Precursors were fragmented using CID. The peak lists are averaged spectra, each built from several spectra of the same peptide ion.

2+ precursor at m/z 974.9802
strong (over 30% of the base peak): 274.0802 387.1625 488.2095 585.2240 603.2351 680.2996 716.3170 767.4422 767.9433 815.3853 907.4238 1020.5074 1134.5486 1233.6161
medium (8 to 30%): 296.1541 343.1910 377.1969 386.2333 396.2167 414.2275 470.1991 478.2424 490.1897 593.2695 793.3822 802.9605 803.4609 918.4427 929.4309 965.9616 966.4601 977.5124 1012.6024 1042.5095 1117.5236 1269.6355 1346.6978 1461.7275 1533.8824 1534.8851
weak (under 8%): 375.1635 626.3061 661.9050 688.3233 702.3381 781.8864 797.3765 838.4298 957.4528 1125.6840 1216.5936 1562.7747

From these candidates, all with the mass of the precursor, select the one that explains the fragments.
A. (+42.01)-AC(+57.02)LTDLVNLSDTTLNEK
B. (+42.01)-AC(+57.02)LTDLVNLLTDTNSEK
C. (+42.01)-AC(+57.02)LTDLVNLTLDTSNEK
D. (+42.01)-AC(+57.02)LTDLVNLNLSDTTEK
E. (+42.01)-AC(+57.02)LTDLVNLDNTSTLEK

D = (+42.01)-AC(+57.02)LTDLVNLNLSDTTEK.

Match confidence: high
Ion assignments: 377.1969 (y3 +TEK) | 478.2424 (y4 +T) | 593.2695 (y5 +D) | 680.2996 (y6 +S) | 793.3822 (y7 +L) | 907.4238 (y8 +N) | 1020.5074 (y9 +L) | 1134.5486 (y10 +N) | 1233.6161 (y11 +V) | 1346.6978 (y12 +L) | 1461.7275 (y13 +D) | 1562.7747 (y14 +T) | 781.8864 (y14++) | 838.4298 (y15++ +L) | 918.4427 (y16++ +C(+57.02)) | 274.0802 (b2 +(+42.01)-AC(+57.02)) | 387.1625 (b3 +L) | 488.2095 (b4 +T) | 603.2351 (b5 +D) | 716.3170 (b6 +L) | 815.3853 (b7 +V) | 929.4309 (b8 +N) | 1042.5095 (b9 +L) | 1269.6355 (b11 +NL) | 1117.5236 (y10-NH3) | 1216.5936 (y11-NH3) | 470.1991 (b4-H2O) | 585.2240 (b5-H2O) | 797.3765 (b7-H2O) | 688.3233 (a6) | 965.9616 (parent-H2O++) | 966.4601 (parent-NH3++) | 375.1635 (int C(+57.02)LT) | 490.1897 (int C(+57.02)LTD)